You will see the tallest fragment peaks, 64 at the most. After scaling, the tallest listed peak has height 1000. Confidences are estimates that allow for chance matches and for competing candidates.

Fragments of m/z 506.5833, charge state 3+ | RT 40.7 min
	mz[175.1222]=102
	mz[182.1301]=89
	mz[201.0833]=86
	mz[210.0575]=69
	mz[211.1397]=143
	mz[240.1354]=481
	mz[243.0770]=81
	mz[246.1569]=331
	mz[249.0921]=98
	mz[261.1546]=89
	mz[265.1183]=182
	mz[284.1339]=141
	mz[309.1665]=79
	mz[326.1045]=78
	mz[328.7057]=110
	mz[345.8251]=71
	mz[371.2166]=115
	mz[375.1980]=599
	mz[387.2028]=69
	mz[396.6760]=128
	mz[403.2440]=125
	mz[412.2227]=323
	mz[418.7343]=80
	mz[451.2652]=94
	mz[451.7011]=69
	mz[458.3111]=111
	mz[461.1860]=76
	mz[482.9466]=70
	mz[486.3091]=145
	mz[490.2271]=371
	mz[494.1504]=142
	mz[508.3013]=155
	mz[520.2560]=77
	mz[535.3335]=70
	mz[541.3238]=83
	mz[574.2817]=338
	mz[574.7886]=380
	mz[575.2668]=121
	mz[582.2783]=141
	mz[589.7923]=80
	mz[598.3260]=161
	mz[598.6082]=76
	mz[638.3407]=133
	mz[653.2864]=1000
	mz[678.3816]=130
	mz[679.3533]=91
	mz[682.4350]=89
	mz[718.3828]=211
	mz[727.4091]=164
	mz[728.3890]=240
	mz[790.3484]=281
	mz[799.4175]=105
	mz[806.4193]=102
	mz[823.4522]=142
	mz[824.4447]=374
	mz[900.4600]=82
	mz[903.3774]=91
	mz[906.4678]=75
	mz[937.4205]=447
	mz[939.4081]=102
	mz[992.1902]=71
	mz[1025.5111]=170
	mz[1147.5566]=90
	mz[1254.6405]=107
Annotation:
175.12  y1
246.16  y2
375.20  y3
486.31  int KPLF
490.23  y4
574.28  y9^2+
574.79  y9^2+ iso1
653.29  y5
790.35  y6
937.42  y7
1147.56  y9
Top candidate: (+42.01)-AEKPLFHYDEAR
P(correct): 99%
Close rivals: none in contention
Modified residues: acetylation on the N-terminus; Molecular formula: C69H100N18O21; Calculated monoisotopic mass: 1516.7310 Da; Share of listed intensity explained: 38%; Bonds covered: 8 of 11; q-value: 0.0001; Order not fixed by the main ion series: A1-K3, P4-L5

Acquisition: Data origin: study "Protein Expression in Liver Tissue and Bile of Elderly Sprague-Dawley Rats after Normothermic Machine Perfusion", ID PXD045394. Sample source (organism): Rattus norvegicus. The sample: strain: Sprague-Dawley; material: liver tissue. The digest was prepared with trypsin. Spectra were acquired on impact II.